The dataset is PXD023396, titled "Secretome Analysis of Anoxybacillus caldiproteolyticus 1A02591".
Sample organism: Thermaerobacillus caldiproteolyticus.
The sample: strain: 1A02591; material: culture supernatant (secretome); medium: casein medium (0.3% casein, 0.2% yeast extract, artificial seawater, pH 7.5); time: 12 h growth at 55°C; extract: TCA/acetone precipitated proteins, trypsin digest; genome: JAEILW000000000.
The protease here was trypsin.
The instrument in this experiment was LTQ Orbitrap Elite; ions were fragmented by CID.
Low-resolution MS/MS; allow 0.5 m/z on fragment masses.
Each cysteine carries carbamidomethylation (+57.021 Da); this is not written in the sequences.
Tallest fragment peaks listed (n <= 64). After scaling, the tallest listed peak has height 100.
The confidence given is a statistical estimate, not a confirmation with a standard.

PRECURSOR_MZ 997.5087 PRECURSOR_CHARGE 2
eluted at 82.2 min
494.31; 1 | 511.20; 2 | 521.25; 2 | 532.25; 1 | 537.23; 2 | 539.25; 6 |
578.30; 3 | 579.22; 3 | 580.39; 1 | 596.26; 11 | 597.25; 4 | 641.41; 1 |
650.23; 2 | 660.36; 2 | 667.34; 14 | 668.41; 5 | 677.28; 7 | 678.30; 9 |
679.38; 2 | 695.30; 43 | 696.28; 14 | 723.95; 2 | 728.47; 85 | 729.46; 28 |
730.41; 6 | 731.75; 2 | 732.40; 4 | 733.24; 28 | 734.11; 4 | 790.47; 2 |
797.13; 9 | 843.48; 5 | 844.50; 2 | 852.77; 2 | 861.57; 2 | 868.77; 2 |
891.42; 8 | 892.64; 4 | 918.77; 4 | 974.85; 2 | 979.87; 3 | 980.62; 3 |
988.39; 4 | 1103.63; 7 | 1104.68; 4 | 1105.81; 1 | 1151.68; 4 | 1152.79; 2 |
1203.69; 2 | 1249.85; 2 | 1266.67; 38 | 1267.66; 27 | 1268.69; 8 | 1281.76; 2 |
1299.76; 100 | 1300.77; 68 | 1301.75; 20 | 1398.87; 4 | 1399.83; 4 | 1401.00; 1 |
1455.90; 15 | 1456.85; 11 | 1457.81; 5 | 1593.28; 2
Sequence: SANEHGVPVIFDPVGAGATR [very strong]
Modifications: none
Formula: C87H136N26O28
Precursor error: +0.6 ppm
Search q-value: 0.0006
Protein match: Hydroxyethylthiazole kinase (thiM, A0A7W0BZ09)
Neutral mass: 1993.003 Da
Stretches of unproven order: S1-E4, P8-V9, I10-F11, P13-R20
Ions assigned: {"y8+": 728.47, "y9+": 843.48, "y11+": 1103.63, "y13+": 1299.76, "y14+": 1398.87, "y15+": 1455.90, "y16++": 797.13, "b5+": 539.25, "b6+": 596.26, "b7+": 695.30, "b9+": 891.42, "b11+": 1151.68, "b12+": 1266.67, "y13-H2O+": 1281.76, "b5-H2O+": 521.25, "b6-H2O+": 578.30, "b6-NH3+": 579.22, "b7-H2O+": 677.28, "b7-NH3+": 678.30, "a5+": 511.20, "a7+": 667.34, "b6+ isotope": 597.25, "b7-NH3+ isotope": 679.38, "b7+ isotope": 696.28, "y8+ isotope": 729.46, "y9+ isotope": 844.50, "y11+ isotope": 1104.68, "b11+ isotope": 1152.79, "b12+ isotope": 1267.66, "y13+ isotope": 1300.77, "y14+ isotope": 1399.83, "y15+ isotope": 1456.85}